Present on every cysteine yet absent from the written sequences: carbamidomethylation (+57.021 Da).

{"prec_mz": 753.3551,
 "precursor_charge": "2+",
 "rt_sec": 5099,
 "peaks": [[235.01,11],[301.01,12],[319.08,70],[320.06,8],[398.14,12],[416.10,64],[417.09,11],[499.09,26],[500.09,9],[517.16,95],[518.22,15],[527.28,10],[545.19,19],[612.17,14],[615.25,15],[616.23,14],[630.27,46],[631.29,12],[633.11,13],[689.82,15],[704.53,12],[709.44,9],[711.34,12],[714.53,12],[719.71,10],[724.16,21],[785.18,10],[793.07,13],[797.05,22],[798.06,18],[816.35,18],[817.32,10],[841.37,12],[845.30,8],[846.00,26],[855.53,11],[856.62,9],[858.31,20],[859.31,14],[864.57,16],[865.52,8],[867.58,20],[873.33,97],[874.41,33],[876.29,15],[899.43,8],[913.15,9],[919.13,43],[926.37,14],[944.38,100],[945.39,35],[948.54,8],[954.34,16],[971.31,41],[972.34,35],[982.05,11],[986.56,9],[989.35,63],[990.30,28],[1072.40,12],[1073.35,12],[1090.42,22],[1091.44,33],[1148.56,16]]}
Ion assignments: y2 = 319.08 | y3 = 416.10 | y4 = 517.16 | y5 = 630.27 | y7 = 816.35 | y8 = 873.33 | y9 = 944.38 | y10 = 1091.44 | y11 = 1148.56 | b7 = 633.11 | b10 = 876.29 | b11 = 989.35 | b12 = 1090.42 | y2-H2O = 301.01 | y6-H2O = 711.34 | y9-H2O = 926.37 | b6-NH3 = 545.19 | b7-H2O = 615.25 | b10-H2O = 858.31 | b11-H2O = 971.31 | b12-H2O = 1072.40 | y3-H2O or b5-NH3 = 398.14 | y3 isotope = 417.09 | y4 isotope = 518.22 | y5 isotope = 631.29 | y7 isotope = 817.32 | y8 isotope = 874.41 | y9 isotope = 945.39 | b11 isotope = 990.30
Candidate: DGANGFAGSVITPHY, near certain, 99%
PTMs: none; Monoisotopic mass: 1504.6947 Da; Precursor error: +0.7 ppm; Share of listed intensity explained: 65%; Bonds covered: 9 of 14; From protein: Pyruvate carboxylase (pyr1, Q9UUE1); Position in protein: 406-420; Protein's organism: Schizosaccharomyces pombe; Measured neutral mass: 1504.696 Da; Order taken from the database: D1-N4, S9-V10, H14-Y15

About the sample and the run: The material is from Schizosaccharomyces pombe OY26. Recorded for this sample: strain: oy26; material: whole cell lysate; extract: in-gel digest with AspN. The digestion used Asp-N. The spectra come from LTQ Orbitrap Elite, and fragmentation was by CID. Low-resolution MS/MS; allow 0.5 m/z on fragment masses.